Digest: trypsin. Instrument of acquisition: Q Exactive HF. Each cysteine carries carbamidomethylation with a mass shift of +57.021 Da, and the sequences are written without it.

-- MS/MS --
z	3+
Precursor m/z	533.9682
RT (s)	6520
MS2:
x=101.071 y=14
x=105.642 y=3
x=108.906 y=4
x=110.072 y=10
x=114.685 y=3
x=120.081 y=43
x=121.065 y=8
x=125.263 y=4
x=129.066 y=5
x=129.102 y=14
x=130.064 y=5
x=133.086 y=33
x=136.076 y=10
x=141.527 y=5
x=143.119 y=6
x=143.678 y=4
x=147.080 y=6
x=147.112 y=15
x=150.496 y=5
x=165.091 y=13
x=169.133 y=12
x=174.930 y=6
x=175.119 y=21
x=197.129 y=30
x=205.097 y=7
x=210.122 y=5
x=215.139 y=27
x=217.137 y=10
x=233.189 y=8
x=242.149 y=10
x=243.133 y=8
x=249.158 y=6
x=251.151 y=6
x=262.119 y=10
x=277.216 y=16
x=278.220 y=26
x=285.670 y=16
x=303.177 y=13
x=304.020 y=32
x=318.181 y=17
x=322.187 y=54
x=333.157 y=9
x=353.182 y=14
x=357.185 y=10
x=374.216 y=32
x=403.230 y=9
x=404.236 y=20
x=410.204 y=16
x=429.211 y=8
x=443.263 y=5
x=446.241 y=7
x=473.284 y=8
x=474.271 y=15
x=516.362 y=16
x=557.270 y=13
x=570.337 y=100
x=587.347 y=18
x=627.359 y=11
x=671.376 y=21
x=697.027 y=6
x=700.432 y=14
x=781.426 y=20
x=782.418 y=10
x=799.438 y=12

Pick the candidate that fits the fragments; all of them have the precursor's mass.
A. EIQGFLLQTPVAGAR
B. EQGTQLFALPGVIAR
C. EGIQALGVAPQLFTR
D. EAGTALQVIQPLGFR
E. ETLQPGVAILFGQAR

EIQGFLLQTPVAGAR, candidate A.

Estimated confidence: 99%
Ion assignments:
  175.12 y1
  303.18 y3
  374.22 y4
  473.28 y5
  570.34 y6
  285.67 y6^2
  671.38 y7
  799.44 y8
  243.13 b2
  357.19 y4-NH3
  781.43 y8-H2O
  782.42 y8-NH3
  353.18 b3-H2O
  410.20 b4-H2O
  557.27 b5-H2O
  215.14 a2
  129.07 int AG
  169.13 int PV-CO
  197.13 int PV
  205.10 int GF
  242.15 int IQ
  318.18 int GFL
  333.16 int QGF
  446.24 int IQGF
  101.07 immonium Q
  120.08 immonium F